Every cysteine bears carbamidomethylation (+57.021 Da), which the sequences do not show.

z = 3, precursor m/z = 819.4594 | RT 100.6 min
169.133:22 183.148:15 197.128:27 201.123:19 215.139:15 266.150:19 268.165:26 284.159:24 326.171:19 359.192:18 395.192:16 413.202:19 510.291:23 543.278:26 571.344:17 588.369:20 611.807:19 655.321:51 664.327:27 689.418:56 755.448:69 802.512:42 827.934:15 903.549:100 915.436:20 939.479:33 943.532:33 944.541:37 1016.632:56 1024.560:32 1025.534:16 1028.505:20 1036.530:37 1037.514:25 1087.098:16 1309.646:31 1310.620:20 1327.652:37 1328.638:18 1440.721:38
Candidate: no confident match
Neutral mass: 2455.356 Da

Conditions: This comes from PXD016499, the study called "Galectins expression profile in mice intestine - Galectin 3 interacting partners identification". Organism(s): Mus musculus. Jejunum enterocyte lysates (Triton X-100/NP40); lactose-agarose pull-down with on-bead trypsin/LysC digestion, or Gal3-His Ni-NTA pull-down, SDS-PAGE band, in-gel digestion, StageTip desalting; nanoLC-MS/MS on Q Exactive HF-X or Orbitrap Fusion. Protease for the digest: trypsin. The method of fragmentation was HCD.